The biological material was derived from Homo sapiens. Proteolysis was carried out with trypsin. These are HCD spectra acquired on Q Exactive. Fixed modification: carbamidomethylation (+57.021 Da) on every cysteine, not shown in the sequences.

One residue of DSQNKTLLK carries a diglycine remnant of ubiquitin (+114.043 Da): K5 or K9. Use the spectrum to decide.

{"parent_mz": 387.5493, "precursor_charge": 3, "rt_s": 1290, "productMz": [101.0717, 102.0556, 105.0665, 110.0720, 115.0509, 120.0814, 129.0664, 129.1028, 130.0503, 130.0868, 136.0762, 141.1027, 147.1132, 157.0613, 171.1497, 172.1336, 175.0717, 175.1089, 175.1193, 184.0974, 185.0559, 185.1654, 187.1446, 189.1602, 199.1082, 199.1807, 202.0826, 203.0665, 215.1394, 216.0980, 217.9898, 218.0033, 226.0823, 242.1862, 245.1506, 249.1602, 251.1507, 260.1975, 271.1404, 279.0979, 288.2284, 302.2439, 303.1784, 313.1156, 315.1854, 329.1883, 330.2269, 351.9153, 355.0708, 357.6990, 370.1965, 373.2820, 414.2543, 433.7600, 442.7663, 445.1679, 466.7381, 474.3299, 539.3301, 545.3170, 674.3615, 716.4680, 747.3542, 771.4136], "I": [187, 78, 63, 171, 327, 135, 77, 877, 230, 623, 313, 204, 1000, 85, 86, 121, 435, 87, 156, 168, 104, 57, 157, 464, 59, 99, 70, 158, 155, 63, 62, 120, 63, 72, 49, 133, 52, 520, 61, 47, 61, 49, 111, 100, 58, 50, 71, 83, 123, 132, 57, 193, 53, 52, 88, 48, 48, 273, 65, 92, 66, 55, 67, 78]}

A fit to y1 at 147.1132, y2 at 260.1975 and y4 at 474.3299 is obtained with K5 and not with K9. The position is K5, as in DSQNK[GG]TLLK.

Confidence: 99%
Assignments: 147.1132 is y1; 129.1028 is y1-H2O; 130.0868 is y1-NH3; 260.1975 is y2; 175.0717 is a2; 474.3299 is y4; 373.2820 is y3; 101.0717 is imm Q; 203.0665 is b2; 187.1446 is y3++; 185.0559 is b2-H2O; 313.1156 is b3-H2O; 242.1862 is y2-H2O; 716.4680 is y5; 445.1679 is b4